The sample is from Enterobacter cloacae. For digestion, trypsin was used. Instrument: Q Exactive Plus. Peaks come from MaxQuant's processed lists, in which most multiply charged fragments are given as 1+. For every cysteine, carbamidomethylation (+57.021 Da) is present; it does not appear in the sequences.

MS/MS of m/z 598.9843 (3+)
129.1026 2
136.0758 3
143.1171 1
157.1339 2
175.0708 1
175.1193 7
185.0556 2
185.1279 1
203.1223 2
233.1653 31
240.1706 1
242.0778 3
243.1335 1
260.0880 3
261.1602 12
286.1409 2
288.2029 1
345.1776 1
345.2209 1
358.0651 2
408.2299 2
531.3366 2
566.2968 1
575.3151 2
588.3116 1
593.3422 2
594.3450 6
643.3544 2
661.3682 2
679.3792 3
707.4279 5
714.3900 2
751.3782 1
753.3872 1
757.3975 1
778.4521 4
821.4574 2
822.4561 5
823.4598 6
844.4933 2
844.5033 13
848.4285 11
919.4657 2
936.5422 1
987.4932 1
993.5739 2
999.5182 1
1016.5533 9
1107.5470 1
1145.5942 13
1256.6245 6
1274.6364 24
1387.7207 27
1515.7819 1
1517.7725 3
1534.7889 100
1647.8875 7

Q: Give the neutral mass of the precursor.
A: Mass (neutral) 1793.931 Da, computed as (m/z − 1.00728) × 3.

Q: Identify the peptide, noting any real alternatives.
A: FIFLEEGDIAEVTRR
Conf.: 99%
Other candidates: none

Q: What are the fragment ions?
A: 157.1339 (int IA-CO); 175.1193 (y1); 185.1279 (int IA); 233.1653 (a2); 243.1335 (int LE); 261.1602 (b2); 286.1409 (int GDI); 408.2299 (b3); 531.3366 (y4); 643.3544 (y5-NH3); 714.3900 (y6-NH3); 844.5033 (y7); 999.5182 (y9-NH3); 1016.5533 (y9); 1145.5942 (y10); 1256.6245 (y11-H2O); 1274.6364 (y11); 1387.7207 (y12); 1517.7725 (y13-NH3); 1534.7889 (y13); 1647.8875 (y14)

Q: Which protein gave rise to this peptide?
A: Glutamine--fructose-6-phosphate aminotransferase [isomerizing] (glmS, A0A330GIN1), residues 204 to 218 (other genes whose proteins hold it: 2).